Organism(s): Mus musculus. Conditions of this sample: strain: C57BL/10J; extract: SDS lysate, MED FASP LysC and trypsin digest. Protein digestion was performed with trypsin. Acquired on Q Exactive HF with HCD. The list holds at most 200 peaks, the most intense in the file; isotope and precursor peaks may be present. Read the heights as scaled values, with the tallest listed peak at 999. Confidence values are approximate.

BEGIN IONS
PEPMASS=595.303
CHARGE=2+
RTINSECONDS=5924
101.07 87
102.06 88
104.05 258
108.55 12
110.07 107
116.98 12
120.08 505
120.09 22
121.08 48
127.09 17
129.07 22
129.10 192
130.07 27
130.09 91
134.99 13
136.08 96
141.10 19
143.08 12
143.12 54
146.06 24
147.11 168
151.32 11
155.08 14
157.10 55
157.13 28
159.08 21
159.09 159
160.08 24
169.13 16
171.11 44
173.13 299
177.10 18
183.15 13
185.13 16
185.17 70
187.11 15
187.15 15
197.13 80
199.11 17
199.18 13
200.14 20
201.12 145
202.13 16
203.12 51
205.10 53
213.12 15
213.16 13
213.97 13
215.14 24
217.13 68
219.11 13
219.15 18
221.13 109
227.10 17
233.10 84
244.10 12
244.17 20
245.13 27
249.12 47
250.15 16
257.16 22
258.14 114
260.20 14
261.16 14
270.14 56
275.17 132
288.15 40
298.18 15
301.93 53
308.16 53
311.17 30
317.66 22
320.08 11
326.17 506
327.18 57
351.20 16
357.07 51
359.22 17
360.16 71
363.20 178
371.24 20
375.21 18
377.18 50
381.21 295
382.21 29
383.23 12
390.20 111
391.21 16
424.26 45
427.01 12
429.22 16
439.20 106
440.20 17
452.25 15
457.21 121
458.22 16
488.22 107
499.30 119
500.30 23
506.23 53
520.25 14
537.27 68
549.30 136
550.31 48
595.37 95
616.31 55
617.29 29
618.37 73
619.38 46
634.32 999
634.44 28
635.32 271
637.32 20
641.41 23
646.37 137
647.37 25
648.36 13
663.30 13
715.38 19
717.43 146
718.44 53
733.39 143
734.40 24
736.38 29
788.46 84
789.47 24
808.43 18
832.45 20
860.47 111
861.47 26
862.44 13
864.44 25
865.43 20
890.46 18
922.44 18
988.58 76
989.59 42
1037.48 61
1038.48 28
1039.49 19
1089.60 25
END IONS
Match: (pyro)-QITMVPFDQK (99%)
Molecular formula: C54H84N12O16S
Intensity explained: 51%
Cleavages seen: 7 of 9
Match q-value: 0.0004
Protein match: Rho GTPase-activating protein 26 (Arhgap26, Q6ZQ82)
Residues whose order the peaks leave open: Q1-T3
Ions assigned: 147.11 y(1) | 275.17 y(2) | 390.20 y(3) | 537.27 y(4) | 634.32 y(5) | 317.66 y(5)²⁺ | 733.39 y(6) | 326.17 b(3) | 457.21 b(4) | 129.10 y(1)-H2O | 130.09 y(1)-NH3 | 257.16 y(2)-H2O | 258.14 y(2)-NH3 | 616.31 y(5)-H2O | 617.29 y(5)-NH3 | 715.38 y(6)-H2O | 308.16 b(3)-H2O | 439.20 b(4)-H2O | 197.13 a(2) | 298.18 a(3) | 429.22 a(4) | 187.15 internal IT-CO | 205.10 internal TM-CO | 215.14 internal IT | 217.13 internal PF-CO | 233.10 internal TM | 244.10 internal DQ | 245.13 internal PF | 360.16 internal PFD | 488.22 internal PFDQ | 101.07 imm(Q) | 104.05 imm(M) | 120.08 imm(F) | 121.08 imm(F) isotope | 327.18 b(3) isotope | 391.21 y(3) isotope | 440.20 b(4)-H2O isotope | 458.22 b(4) isotope | 635.32 y(5) isotope